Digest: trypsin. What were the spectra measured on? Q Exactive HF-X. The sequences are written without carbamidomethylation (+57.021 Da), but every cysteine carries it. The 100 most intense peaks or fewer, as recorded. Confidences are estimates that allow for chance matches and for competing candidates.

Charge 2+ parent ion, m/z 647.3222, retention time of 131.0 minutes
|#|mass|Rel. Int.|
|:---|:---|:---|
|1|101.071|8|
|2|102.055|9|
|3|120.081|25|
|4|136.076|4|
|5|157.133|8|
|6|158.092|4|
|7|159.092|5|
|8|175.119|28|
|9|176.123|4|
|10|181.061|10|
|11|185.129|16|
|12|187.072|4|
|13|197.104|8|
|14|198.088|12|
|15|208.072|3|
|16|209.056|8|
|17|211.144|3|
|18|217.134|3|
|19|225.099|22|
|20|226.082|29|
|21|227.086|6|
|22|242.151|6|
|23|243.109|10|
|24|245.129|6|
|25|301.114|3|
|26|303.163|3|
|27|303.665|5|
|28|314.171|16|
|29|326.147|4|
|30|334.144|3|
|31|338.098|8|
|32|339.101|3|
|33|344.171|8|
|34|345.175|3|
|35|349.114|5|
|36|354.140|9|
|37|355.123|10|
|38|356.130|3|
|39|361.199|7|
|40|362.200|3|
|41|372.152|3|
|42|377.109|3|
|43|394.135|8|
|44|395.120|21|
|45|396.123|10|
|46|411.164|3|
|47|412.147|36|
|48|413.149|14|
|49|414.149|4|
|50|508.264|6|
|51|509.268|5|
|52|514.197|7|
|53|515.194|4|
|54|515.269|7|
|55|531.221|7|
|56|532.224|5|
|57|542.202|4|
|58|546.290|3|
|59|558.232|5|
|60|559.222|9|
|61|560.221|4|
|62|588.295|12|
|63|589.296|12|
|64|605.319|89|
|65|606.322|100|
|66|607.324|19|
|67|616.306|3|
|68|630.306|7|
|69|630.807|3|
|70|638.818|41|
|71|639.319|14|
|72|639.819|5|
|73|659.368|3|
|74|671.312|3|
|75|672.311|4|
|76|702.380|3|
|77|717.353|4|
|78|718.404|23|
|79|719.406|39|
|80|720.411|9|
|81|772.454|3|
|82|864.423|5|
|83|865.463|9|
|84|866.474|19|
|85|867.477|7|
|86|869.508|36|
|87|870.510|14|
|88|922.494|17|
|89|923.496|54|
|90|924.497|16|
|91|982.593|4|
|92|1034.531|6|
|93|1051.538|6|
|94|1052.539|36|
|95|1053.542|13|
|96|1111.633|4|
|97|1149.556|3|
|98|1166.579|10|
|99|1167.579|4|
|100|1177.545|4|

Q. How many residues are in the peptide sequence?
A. The peptide is 10 residues long.

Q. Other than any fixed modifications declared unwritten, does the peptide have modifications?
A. No, none to report.

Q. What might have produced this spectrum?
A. {"QNEGFLPFWR": 0.99}

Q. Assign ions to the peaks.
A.
101.071  a1
102.055  E immonium
120.081  F immonium
158.092  y1-NH3
159.092  W immonium
175.119  y1
176.123  y1 13C
187.072  int EG
211.144  int LP
217.134  int PF-CO
225.099  b2-H2O
226.082  b2-NH3
227.086  b2-NH3 13C
243.109  b2
245.129  int PF
301.114  int NEG
344.171  y2-NH3
345.175  y2-NH3 13C
354.140  b3-H2O
355.123  b3-NH3
356.130  b3-NH3 13C
361.199  y2
362.200  y2 13C
372.152  b3
411.164  b4-H2O
412.147  b4-NH3
413.149  b4-NH3 13C
414.149  b4-NH3 13C2
508.264  y3
558.232  b5-H2O
588.295  y4-NH3
605.319  y4
671.312  b6-H2O
718.404  y5
922.494  y7
1051.538  y8

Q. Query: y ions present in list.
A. y1, y2, y3, y4, y5, y7 and y8.

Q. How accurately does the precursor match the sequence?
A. We calculate m/z 647.3224, so the error is -0.3 ppm.